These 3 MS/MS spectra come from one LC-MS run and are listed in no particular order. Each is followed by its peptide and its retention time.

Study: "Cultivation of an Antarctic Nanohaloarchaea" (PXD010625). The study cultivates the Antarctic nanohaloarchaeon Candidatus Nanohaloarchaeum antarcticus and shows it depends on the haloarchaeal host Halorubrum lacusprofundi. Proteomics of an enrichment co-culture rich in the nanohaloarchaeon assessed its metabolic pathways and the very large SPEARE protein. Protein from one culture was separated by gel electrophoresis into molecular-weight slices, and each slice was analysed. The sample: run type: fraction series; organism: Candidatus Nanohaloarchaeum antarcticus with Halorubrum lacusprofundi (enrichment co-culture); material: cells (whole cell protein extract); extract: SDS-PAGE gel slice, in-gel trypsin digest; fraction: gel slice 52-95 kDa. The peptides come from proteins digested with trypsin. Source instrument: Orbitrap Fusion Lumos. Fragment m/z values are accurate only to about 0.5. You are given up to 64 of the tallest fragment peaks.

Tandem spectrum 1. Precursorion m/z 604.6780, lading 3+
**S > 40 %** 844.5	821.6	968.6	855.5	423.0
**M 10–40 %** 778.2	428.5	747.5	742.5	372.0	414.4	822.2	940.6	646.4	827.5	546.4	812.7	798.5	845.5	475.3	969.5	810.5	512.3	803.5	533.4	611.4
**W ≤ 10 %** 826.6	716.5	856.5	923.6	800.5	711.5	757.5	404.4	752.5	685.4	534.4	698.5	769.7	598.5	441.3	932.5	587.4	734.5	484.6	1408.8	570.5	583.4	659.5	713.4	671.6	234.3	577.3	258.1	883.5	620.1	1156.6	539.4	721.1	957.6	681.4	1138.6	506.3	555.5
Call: [Carbamidomethyl]-ISNVRDLLPTLEAVSK [strong, 85%] / something unlisted [very weak, 15%]
Labelled peaks:
844.5 y8
821.6 y15++
968.6 b8
855.5 b7
423.0 y8++
778.2 y14++
428.5 b7++
747.5 y7
742.5 b6
372.0 b6++
940.6 y9-NH3 or a8
646.4 y6
827.5 a7 or y8-NH3
812.7 y15-H2O++
845.5 y8 isotope
969.5 b8 isotope
533.4 y5
856.5 b7 isotope
404.4 y4
1408.8 b12
671.6 y12++
234.3 y2
258.1 b2
721.1 y13++
957.6 y9
tR = 36.6 min

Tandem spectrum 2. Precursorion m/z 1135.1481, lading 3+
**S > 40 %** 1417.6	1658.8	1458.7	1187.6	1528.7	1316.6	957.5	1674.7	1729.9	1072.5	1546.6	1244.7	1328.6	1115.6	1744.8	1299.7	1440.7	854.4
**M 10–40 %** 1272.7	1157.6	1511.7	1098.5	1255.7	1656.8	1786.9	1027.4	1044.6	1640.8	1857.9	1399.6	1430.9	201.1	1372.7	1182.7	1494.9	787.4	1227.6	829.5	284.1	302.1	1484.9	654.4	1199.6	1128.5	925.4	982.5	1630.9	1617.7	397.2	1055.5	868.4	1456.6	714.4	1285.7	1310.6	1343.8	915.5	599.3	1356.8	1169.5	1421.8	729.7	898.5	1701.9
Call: EATIENFPRVDADAEAGAETEDDGADDHATAEA [very strong, 99%]
Labelled peaks:
1417.6 y14
1658.8 b15
1458.7 b13
1187.6 y12
1528.7 y15-H2O
1316.6 y13
957.5 y10
1674.7 y17
1729.9 b16
1072.5 y11
1546.6 y15
1272.7 b11
1157.6 b10
1511.7 b14-H2O
1255.7 b11-NH3
1786.9 b17
1044.6 b20++
1640.8 b15-H2O
1857.9 b18
1399.6 y14-H2O
1430.9 y28++
201.1 b2
787.4 b7-H2O
829.5 y8
284.1 b3-H2O
302.1 b3
1630.9 a15
1617.7 y16
397.2 b4-H2O
1055.5 y11-NH3
714.4 y7
1343.8 b12
599.3 y6
1169.5 y12-H2O
1421.8 y28-H2O++
1701.9 a16
tR = 30.7 min

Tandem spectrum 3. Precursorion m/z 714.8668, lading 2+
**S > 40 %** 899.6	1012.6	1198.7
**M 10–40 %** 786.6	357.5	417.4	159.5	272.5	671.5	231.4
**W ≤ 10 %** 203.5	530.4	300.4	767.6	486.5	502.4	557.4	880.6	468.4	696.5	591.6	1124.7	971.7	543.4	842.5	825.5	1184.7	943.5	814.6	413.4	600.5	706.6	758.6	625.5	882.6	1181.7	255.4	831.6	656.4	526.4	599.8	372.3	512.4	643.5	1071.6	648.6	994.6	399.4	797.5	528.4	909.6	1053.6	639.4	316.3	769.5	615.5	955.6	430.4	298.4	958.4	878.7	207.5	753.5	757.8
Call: TEWILDNAEPLK [strong, 90%]
Labelled peaks:
899.6 y8
1012.6 y9
1198.7 y10
786.6 y7
357.5 y3
417.4 b3
159.5 immonium W
671.5 y6
231.4 b2
203.5 a2
530.4 b4
486.5 y4
502.4 a4
557.4 y5
468.4 y4-H2O
943.5 b8
758.6 b6
625.5 b5-H2O
882.6 y8-NH3
512.4 b4-H2O
643.5 b5
tR = 35.2 min